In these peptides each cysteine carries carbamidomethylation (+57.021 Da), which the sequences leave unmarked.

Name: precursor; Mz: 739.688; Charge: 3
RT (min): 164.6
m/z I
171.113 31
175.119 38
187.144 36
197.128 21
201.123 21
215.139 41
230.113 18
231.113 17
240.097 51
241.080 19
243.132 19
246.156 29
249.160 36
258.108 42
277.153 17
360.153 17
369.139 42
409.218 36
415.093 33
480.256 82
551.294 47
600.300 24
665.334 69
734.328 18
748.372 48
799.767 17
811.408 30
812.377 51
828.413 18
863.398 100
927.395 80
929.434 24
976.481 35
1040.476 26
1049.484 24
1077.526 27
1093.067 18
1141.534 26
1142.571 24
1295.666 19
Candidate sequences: {"LTQEQLDTFTLDM[+15.9949]NAAYAR": "99%"}
Elemental formula: C95H149N25O34S; Theoretical neutral mass: 2216.0419 Da; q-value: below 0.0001; Precursor neutral mass: 2216.042 Da; Order taken from the database: L1-T2, Q3-Q5, L6-D7, T8-F9
Labelled peaks: 175.119: y(1), 187.144: a(2), 197.128: b(2)-H2O, 215.139: b(2), 230.113: int. TQ, 240.097: int. QE-H2O, 246.156: y(2), 258.108: int. QE, 409.218: y(3), 480.256: y(4), 551.294: y(5), 600.300: b(5), 665.334: y(6), 748.372: y(7)-CH4SO, 812.377: y(7), 828.413: b(7), 863.398: y(8)-CH4SO, 927.395: y(8), 929.434: y(16)-NH3++, 976.481: y(9)-CH4SO, 1040.476: y(9), 1077.526: y(10)-CH4SO, 1141.534: y(10)

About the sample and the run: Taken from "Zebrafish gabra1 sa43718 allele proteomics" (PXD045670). Derived from Danio rerio. Experimental condition: material: whole brain homogenate. Protein cleavage by trypsin. The mass spectrometer used for acquisition was Q Exactive.